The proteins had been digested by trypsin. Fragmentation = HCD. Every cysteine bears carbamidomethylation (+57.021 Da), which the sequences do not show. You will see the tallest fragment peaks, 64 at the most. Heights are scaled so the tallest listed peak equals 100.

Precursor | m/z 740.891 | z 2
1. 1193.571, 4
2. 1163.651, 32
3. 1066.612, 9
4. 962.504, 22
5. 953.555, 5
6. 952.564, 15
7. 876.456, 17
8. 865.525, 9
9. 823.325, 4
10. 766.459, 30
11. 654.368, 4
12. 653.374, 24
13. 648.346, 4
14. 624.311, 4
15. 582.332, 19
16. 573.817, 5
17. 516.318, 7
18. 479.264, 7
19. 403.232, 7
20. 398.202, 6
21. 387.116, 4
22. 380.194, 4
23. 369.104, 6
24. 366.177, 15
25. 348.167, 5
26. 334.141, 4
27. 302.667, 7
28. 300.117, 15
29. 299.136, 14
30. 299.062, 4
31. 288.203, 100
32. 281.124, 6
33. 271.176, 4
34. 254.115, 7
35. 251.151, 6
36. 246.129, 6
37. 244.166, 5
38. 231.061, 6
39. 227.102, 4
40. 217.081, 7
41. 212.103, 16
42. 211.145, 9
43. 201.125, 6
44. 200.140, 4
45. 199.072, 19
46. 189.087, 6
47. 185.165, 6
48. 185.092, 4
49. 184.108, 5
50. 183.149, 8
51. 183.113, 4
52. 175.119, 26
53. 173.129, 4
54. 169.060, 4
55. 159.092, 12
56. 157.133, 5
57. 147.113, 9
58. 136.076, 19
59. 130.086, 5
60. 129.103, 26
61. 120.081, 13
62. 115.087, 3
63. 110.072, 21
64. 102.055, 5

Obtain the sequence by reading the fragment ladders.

The precursor at m/z 740.891, charge 2+, has a neutral mass of 1479.767 Da.

Starting from water plus a proton (19.018), the y series reads from the C-terminus:
y1 175.119: +156.101 = R
y2 288.203: +113.084 = L/I
y3 403.232: +115.029 = D
y4 516.318: +113.086 = L/I
y5 653.374: +137.056 = H
y6 766.459: +113.085 = L/I
y7 865.525: +99.066 = V
y8 952.564: +87.039 = S
y9 1066.612: +114.048 = N
y10 1163.651: +97.039 = P
The gap from the last y ion to the whole peptide (MH+) is 317.12, which corresponds to possibly M + W

We read the b series from the N-terminus, starting from a proton (1.007):
b2 217.081: +216.074 = possibly D + T, or E + S
b? 1193.571: +976.490 = residues not identified by this step
From the end of the b ladder to the whole peptide (MH+, less water): 269.19 = possibly L/I + R

Between the cleavages of b 217.081 and y 1163.651, by the precursor mass: 101.05 = T

That gives [216.074]TPNSVLHLDLR; these steps do not settle the rest. Each L may be isoleucine.

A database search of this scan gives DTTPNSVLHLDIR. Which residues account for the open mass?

216.074 Da is DT, whose residues add up to 216.075.
Calculated mass 1479.768 Da; observed 1479.767 Da.

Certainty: 99%
Identified fragments: 110.072 (Imm-H), 175.119 (y1), 184.108 (PN-CO internal), 189.087 (a2), 199.072 (b2-H2O), 212.103 (PN internal), 217.081 (b2), 251.151 (LH internal), 271.176 (y2-NH3), 281.124 (PNS-H2O internal), 288.203 (y2), 299.136 (PNS internal), 300.117 (b3-H2O), 366.177 (HLD internal), 398.202 (PNSV internal), 403.232 (y3), 479.264 (LHLD internal), 516.318 (y4), 573.817 (y10-NH3²⁺), 582.332 (y10²⁺), 648.346 (PNSVLH internal), 653.374 (y5), 766.459 (y6), 865.525 (y7), 952.564 (y8), 1066.612 (y9), 1163.651 (y10), 1193.571 (b11)